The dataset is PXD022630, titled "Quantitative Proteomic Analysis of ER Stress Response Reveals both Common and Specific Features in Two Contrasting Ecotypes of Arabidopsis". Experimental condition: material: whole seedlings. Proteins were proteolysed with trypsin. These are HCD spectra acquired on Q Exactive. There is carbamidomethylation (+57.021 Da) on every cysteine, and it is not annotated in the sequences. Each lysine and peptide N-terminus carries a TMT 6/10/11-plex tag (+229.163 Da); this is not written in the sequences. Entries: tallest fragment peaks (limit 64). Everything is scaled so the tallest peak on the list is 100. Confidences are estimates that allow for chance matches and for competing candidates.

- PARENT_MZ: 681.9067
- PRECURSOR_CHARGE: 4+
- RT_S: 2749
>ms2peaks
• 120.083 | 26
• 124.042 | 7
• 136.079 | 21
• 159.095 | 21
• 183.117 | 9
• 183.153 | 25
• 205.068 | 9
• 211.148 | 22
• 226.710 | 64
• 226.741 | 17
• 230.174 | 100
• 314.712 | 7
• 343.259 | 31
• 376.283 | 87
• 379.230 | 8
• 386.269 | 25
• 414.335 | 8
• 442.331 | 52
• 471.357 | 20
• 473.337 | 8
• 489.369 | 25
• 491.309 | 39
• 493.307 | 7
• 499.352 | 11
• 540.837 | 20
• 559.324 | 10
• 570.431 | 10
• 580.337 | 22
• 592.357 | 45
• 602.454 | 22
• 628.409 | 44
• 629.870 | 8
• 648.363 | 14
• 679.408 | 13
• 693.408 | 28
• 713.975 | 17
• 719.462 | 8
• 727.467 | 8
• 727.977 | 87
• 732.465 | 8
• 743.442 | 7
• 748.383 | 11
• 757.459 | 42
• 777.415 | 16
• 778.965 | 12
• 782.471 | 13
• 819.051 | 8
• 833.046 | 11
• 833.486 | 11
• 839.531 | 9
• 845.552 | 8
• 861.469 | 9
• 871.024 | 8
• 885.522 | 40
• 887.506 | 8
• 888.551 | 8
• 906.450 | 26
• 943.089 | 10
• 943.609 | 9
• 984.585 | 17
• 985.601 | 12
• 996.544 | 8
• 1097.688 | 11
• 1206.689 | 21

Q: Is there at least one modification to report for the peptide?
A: Yes; oxidation on M13.

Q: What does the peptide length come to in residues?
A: It contains 17 residues.

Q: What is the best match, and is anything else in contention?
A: LVWEQVLKPLYGM[Oxidation]TTDK, high, 99%

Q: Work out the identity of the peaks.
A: y1+ (376.283), y2+ (491.309), y3+ (592.357), y4+ (693.408), y11++ (871.024), b1+ (343.259), b2+ (442.331), b3+ (628.409), b4+ (757.459), b5+ (885.522), b6+ (984.585), b7+ (1097.688), b8++ (727.977), b10++ (833.046), b12++ (943.089), y7-CH4SO+ (996.544), y9-CH4SO+ (1206.689), b8-NH3++ (719.462), a2+ (414.335), int PL-CO (183.153), int GM[Oxidation] (205.068), int PL (211.148), int LK (471.357), int VLK (570.431), immonium Y (136.079), immonium W (159.095), cleaved tag (230.174), b6+ M+1 (985.601)